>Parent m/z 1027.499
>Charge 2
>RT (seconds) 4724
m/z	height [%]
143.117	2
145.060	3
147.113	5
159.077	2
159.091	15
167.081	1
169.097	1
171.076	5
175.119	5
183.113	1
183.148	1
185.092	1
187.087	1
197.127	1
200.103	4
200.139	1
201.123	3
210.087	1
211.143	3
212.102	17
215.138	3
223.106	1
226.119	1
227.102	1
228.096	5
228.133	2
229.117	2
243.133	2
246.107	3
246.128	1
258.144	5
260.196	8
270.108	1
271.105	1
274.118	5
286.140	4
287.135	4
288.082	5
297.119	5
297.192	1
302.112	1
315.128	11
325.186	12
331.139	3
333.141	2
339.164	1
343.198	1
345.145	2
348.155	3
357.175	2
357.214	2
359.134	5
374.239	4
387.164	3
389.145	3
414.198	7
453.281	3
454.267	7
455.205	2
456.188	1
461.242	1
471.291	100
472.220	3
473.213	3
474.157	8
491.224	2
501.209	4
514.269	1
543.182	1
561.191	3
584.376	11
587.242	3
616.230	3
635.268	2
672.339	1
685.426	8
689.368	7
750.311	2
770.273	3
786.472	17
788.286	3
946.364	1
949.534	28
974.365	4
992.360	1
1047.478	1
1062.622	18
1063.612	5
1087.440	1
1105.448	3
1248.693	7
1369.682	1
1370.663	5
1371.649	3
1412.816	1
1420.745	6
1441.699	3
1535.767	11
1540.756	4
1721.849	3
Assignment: SGTSWDD(+57.02)WLYTTLPNLK [0.90]
Modified residues: carbamidomethylation on D7
Molecular formula: C94H136N22O30
Bond coverage: 15 of 16
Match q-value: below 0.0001
Protein match: Flavodoxin-like domain-containing protein (PTTT1_LOCUS35102, A0A8J9X989)
Species: Phaeodactylum tricornutum
Measured neutral mass: 2052.983 Da
Peaks accounted for:
ion	m/z
b2	145.060
y1	147.113
int. GT	159.077
Imm-W	159.091
int. LP-CO	183.148
int. TL-H2O	197.127
int. NL-CO	200.139
int. LP	211.143
int. PN	212.102
int. TL	215.138
b3-H2O	228.096
int. NL	228.133
b3	246.107
y2	260.196
int. SW	274.118
int. DD(+57.02)	288.082
int. WD	302.112
b4-H2O	315.128
int. LPN	325.186
int. D(+57.02)W-CO	331.139
b4	333.141
y3-NH3	357.214
int. D(+57.02)W	359.134
y3	374.239
int. SWD	389.145
y4-H2O	453.281
y4-NH3	454.267
y4	471.291
int. D(+57.02)WL	472.220
b5-H2O	501.209
int. SWDD(+57.02)	561.191
y5	584.376
int. DD(+57.02)WL	587.242
b6-H2O	616.230
y6	685.426
y7	786.472
b7-H2O	788.286
y8	949.534
b8-H2O	974.365
b8	992.360
y9	1062.622
b9-H2O	1087.440
b9	1105.448
y10	1248.693
y11	1420.745
y12	1535.767
y13	1721.849

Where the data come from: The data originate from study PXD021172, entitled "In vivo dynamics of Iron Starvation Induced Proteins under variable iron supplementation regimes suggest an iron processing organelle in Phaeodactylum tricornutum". The sample was obtained from Phaeodactylum tricornutum. Conditions of this sample: material: cells. Digestion protease: trypsin. Acquired on Q Exactive Plus.